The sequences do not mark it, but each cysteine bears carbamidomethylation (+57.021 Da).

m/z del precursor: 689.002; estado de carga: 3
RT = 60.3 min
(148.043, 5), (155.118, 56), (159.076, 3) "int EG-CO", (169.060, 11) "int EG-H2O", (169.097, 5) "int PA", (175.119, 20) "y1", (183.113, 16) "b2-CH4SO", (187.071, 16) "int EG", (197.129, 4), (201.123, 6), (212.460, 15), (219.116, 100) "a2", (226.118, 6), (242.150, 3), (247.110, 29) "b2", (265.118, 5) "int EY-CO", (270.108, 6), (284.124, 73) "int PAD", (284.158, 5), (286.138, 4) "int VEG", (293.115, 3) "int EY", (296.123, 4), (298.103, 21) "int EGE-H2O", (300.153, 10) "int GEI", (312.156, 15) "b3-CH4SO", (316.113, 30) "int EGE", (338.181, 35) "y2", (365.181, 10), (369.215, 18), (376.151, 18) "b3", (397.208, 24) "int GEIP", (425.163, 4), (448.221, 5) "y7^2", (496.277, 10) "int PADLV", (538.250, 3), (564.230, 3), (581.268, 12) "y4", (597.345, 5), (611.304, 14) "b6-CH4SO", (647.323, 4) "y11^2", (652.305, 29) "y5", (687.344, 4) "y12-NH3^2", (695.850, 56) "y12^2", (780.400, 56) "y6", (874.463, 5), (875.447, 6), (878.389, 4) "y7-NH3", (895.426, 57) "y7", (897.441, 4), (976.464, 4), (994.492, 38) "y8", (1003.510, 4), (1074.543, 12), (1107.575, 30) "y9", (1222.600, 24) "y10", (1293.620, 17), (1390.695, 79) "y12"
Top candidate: M[Oxidation]VEGEIPADLVDKANEYR
How sure: firm, 99%
Other candidates: none found
Elemental formula: C88H141N23O32S | Matched intensity: 81% | Cleavages seen: 13 of 17 | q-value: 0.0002 | Neutral mass: 2063.984 Da

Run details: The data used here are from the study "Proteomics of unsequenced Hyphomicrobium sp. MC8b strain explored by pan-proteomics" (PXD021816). This one is from Hyphomicrobium sp. MC8b. Experimental condition: strain: MC8b; material: cells; medium: mineral minimal medium; time: exponential phase; genome: PRJEB40967. Digestion of the proteins employed trypsin. These spectra were measured on Q Exactive HF.